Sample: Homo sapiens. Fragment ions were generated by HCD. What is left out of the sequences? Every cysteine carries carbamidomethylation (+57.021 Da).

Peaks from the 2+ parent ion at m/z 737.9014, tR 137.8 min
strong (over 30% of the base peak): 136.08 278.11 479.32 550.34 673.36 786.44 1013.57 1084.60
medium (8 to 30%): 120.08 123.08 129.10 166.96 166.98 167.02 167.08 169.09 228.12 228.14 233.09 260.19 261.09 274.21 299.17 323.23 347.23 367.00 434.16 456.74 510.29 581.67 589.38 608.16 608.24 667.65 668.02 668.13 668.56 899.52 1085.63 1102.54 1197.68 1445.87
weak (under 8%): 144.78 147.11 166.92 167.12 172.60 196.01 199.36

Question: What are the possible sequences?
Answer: YNLANIIYYSLK, 0.99

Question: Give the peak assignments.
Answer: 147.11 -> y1 +K, 260.19 -> y2 +L, 347.23 -> y3 +S, 510.29 -> y4 +Y, 673.36 -> y5 +Y, 786.44 -> y6 +I, 899.52 -> y7 +I, 1013.57 -> y8 +N, 1084.60 -> y9 +A, 1197.68 -> y10 +L, 278.11 -> b2 +YN, 129.10 -> y1-18, 261.09 -> b2-17, 299.17 -> internal NLA, 136.08 -> imm. Y

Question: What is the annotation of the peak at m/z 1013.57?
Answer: The peak at m/z 1013.57 belongs to y8, i.e. the last 8 residues (NIIYYSLK), charge 1+.

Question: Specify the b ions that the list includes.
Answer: b2.